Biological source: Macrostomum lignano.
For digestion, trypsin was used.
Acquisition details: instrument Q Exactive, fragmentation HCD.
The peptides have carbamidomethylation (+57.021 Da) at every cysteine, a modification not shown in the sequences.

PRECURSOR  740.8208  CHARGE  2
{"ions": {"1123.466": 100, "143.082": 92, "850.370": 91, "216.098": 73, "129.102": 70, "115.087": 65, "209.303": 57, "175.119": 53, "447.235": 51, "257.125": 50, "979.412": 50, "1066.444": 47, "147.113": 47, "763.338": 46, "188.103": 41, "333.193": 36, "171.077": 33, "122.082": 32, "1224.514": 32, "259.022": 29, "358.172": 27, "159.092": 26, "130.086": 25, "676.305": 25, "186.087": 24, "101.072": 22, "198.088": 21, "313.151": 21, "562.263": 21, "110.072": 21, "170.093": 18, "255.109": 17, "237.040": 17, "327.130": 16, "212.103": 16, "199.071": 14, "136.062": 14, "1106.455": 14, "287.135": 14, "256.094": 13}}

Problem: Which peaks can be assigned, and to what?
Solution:
m/z 147.113: y(1) +K
m/z 333.193: y(2) +W
m/z 447.235: y(3) +N
m/z 562.263: y(4) +D
m/z 676.305: y(5) +N
m/z 763.338: y(6) +S
m/z 850.370: y(7) +S
m/z 979.412: y(8) +E
m/z 1066.444: y(9) +S
m/z 1123.466: y(10) +G
m/z 1224.514: y(11) +T
m/z 143.082: b(2) +AA
m/z 257.125: b(3) +N
m/z 358.172: b(4) +T
m/z 129.102: y(1)-H2O
m/z 130.086: y(1)-NH3
m/z 115.087: a(2)
m/z 186.087: int. AN
m/z 188.103: int. NT-CO
m/z 198.088: int. NT-H2O
m/z 216.098: int. NT
m/z 287.135: int. ANT
m/z 159.092: W immonium

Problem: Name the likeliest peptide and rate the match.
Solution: AANTGSESSNDNWK - confident

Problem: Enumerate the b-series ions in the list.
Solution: b2, b3 and b4.